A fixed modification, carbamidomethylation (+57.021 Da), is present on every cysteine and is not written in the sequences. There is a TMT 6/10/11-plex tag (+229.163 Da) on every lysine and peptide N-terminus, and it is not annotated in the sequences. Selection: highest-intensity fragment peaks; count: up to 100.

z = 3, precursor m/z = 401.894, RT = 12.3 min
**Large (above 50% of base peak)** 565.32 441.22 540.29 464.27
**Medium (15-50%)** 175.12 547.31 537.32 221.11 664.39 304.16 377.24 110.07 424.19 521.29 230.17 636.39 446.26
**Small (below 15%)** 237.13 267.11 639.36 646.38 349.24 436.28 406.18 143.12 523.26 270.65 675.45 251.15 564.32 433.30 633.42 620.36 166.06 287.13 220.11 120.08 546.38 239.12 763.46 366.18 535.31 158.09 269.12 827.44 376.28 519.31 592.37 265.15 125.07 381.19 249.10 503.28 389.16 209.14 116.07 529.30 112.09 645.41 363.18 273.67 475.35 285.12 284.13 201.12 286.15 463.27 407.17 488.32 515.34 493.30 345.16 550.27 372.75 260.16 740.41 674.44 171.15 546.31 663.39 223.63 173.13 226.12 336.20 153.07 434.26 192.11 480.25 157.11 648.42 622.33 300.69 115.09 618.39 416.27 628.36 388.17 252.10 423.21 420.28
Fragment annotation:
- imm. H, 110.07
- imm. R-NH3, 112.09
- imm. F, 120.08
- y_1-H2O, 157.11
- y_1-NH3, 158.09
- int TV-CO, 173.13
- y_1, 175.12
- int TV, 201.12
- int VH-CO, 209.14
- y_3²⁺, 221.11
- intact tag, 230.17
- int VH, 237.13
- int HE-CO, 239.12
- int HE-H2O, 249.10
- int HE, 267.11
- y_4²⁺, 270.65
- y_2-H2O, 286.15
- y_2-NH3, 287.13
- y_2, 304.16
- int VVH, 336.20
- a_1, 349.24
- int VHE, 366.18
- b_1, 377.24
- y_3-H2O, 423.21
- y_3-NH3, 424.19
- a_2, 436.28
- y_3, 441.22
- b_2-H2O, 446.26
- b_2, 464.27
- y_4-NH3, 523.26
- a_3, 537.32
- y_4, 540.29
- b_3-H2O, 547.31
- b_3, 565.32
- y_5-NH3, 622.33
- a_4, 636.39
- y_5, 639.36
- b_4-H2O, 646.38
- b_4, 664.39
- y_6, 740.41
- b_5, 763.46
- y_7, 827.44
Candidate sequences: {"FSTVVHER": 0.99}
Modified residues: only the fixed ones
Molecular formula: C51[13C]4H87N14[15N]O15
Bonds covered: 7 of 7
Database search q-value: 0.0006

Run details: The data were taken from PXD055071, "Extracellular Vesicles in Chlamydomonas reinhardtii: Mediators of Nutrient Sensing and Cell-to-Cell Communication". Taxon: Chlamydomonas reinhardtii. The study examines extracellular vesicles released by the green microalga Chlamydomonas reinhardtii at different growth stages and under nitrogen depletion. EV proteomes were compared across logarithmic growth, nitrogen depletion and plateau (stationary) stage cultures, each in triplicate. Sample conditions: material: extracellular vesicles from culture medium. Digestion was done with trypsin. For these measurements the instrument was Orbitrap Fusion and fragmentation was done by HCD.